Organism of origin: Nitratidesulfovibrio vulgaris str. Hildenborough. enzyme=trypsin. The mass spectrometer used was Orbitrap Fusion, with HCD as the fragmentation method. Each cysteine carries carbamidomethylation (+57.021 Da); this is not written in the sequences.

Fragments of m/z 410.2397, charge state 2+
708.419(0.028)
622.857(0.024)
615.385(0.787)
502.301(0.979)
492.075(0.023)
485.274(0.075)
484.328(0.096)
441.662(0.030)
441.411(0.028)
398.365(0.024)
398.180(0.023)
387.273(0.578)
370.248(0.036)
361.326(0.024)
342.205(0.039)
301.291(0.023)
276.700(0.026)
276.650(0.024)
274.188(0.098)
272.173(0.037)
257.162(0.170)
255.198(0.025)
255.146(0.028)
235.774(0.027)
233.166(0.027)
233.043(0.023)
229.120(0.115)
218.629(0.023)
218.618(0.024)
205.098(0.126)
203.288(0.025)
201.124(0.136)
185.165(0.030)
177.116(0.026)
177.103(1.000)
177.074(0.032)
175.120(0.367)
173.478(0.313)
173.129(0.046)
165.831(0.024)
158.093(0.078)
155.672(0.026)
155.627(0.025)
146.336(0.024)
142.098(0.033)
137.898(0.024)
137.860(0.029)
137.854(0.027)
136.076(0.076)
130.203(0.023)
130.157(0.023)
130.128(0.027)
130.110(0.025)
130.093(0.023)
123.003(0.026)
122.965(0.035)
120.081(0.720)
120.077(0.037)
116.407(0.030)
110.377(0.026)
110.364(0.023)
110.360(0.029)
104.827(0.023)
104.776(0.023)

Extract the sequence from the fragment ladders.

Precursor (2+) at m/z 410.2397: neutral mass 818.465 Da.

y series, C-terminal end first, starting from the mass of water plus a proton (19.018):
y1 175.120: +156.102 = R
y2 274.188: +99.068 = V
y3 387.273: +113.085 = L/I
y4 502.301: +115.028 = D
y5 615.385: +113.084 = L/I
From the final y ion to the full peptide (MH+): 204.09 = maybe F + G; order not shown

So far the sequence reads <204.09>LDLVR, with masses in place of the unread parts. L stands for leucine or isoleucine, which have the same mass.

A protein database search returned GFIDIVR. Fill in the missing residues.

204.09 = GF (calculated 204.090)
Its calculated mass is 818.465 Da, and the precursor gives 818.465.

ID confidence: 0.99
Annotation:
y1	175.120
y2	274.188
y3	387.273
y4	502.301
y5	615.385
b2	205.098
y1-NH3	158.093
y2-NH3	257.162
y3-NH3	370.248
y4-NH3	485.274
a2	177.103
ID-CO internal	201.124
ID internal	229.120
IDI internal	342.205
F immonium	120.081